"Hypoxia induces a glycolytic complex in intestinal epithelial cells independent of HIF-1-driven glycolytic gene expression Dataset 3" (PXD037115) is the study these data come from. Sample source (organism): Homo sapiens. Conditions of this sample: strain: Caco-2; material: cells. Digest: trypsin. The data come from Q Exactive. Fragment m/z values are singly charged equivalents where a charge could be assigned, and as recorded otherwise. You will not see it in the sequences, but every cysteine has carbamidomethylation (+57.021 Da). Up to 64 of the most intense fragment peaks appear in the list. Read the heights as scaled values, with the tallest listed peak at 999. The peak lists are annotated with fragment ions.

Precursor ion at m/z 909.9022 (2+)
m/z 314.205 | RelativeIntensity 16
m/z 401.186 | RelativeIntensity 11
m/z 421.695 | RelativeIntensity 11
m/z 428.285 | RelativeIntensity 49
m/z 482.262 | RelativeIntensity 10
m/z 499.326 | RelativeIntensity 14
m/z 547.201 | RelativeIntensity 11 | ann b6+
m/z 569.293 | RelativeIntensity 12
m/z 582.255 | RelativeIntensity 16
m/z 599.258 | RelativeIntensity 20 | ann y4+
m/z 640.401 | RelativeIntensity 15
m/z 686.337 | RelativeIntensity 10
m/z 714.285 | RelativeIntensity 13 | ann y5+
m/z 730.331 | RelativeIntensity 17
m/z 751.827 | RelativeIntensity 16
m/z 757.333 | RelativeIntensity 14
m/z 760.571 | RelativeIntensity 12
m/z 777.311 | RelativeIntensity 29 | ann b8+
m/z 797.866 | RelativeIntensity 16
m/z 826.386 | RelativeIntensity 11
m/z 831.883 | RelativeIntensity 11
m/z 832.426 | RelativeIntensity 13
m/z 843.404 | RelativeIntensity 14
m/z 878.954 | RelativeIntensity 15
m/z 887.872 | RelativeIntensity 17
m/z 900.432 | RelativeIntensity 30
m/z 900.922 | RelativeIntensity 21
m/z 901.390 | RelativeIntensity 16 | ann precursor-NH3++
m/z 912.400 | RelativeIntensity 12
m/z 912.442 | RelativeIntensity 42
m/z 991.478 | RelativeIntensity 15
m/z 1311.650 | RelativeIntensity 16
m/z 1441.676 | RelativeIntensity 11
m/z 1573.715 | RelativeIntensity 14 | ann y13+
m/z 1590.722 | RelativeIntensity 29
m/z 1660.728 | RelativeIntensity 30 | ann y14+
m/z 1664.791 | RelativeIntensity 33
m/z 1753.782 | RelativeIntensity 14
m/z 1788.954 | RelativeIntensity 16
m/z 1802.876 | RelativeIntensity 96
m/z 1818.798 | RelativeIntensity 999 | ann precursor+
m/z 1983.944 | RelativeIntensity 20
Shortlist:
- SASGDEMVSLKDYCTR (90%)
Calculated monoisotopic mass: 1817.7924 Da
Explained intensity: 63%
Bond coverage: 6 of 15
Protein: Heat shock protein HSP 90-alpha (HSP90AA1, P07900)
Species: Homo sapiens
Measured neutral mass: 1817.790 Da
Peptide ends: one end was not made by the enzyme